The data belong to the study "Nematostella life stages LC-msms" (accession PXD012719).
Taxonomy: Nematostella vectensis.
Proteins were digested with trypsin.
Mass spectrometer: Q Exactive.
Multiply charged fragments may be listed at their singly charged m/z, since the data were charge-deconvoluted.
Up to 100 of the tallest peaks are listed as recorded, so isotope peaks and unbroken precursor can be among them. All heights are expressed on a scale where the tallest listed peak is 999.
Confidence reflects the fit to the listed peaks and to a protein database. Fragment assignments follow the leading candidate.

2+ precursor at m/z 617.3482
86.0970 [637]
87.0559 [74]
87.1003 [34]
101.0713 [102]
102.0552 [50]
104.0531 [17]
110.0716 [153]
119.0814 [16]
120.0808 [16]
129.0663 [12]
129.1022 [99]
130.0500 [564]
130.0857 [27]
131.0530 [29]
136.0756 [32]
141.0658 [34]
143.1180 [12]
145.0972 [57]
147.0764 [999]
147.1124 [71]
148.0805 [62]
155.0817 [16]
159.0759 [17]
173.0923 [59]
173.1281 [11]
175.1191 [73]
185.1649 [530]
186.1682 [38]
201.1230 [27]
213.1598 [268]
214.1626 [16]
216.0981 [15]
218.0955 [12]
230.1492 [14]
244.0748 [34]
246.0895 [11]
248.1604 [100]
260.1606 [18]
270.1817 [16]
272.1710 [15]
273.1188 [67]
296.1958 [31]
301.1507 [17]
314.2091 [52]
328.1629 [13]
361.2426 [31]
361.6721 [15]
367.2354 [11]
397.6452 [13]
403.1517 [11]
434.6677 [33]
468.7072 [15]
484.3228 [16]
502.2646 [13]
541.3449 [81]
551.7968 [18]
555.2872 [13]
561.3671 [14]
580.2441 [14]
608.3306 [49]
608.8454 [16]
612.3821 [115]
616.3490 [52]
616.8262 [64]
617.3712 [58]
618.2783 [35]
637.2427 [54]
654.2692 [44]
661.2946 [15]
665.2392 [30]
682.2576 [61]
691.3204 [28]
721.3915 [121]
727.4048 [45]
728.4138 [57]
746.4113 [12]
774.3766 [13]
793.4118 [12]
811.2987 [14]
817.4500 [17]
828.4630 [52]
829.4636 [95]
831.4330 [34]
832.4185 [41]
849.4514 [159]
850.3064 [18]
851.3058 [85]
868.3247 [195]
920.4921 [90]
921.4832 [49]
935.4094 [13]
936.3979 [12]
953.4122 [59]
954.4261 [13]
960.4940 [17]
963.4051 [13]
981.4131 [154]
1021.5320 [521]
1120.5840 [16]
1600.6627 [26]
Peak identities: 147.1124 is y1, 248.1604 is y2, 361.2426 is y3, 561.3671 is y5, 721.3915 is y6, 849.4514 is y7, 920.4921 is y8, 1021.5320 is y9, 213.1598 is b2, 314.2091 is b3, 129.1022 is y1-H2O, 130.0857 is y1-NH3, 230.1492 is y2-H2O, 831.4330 is y7-H2O, 832.4185 is y7-NH3, 502.2646 is y9-H2O++, 551.7968 is y10-H2O++, 296.1958 is b3-H2O, 367.2354 is b4-H2O, 185.1649 is a2, 145.0972 is int TA-CO, 155.0817 is int TA-H2O, 173.0923 is int TA, 173.1281 is int VT-CO, 201.1230 is int VT, 301.1507 is int TAQ, 86.0970 is imm L/I, 101.0713 is imm Q, 87.1003 is imm L/I iso1, 186.1682 is a2 iso1, 214.1626 is b2 iso1
Sequence: IVTAQC(cam)SLITK
Certainty: 99%
PTMs: carbamidomethylation on C6 | Matched intensity: 44% | Cleavages seen: 8 of 10 | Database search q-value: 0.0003 | Protein: FAS1 domain-containing protein (NEMVEDRAFT_v1g957, A7SGF8) | Position in protein: 117-127 | Order taken from the database: I1-V2, S7-L8